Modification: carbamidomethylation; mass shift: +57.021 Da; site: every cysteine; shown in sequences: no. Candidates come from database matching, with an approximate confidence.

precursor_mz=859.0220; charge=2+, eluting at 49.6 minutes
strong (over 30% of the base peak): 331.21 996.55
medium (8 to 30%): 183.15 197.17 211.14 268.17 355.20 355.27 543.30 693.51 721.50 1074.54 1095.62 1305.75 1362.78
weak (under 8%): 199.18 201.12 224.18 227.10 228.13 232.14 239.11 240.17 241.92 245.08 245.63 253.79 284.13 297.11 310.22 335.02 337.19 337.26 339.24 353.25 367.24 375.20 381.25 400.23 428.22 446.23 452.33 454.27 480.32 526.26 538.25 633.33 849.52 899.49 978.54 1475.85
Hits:
1. KLLGPIVPGTVVPN[Deamidated]GVR, confident, 99%
PTMs: deamidation on N14
Precursor error: -0.2 ppm
Matched intensity: 82%
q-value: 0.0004
Neutral mass: 1716.029 Da
Assignments: 331.21: y3+, 446.23: y4+, 543.30: y5+, 899.49: y9+, 996.55: y10+, 1095.62: y11+, 1305.75: y13+, 1362.78: y14+, 1475.85: y15+, 355.27: b3+, 721.50: b7+, 526.26: y5-NH3+, 978.54: y10-H2O+, 224.18: b2-H2O+, 337.26: b3-H2O+, 693.51: a7+, 183.15: PI-CO internal, 201.12: TV internal, 211.14: PI internal, 268.17: LGP internal, 310.22: PIV internal, 355.20: VPGT internal, 367.24: GPIV internal, 381.25: LLGP internal, 454.27: PGTVV internal

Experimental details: Sample details: organism: Escherichia coli prey with Bdellovibrio bacteriovorus predator; strain: B. bacteriovorus HD100 Δbd0875 on E. coli S17-1; material: empty bdelloplasts enriched by Percoll gradient; genotype: predator deletion of bd0875 (MIDAS adhesin). The proteins were cleaved with trypsin. How were the spectra acquired? On Q Exactive, using HCD.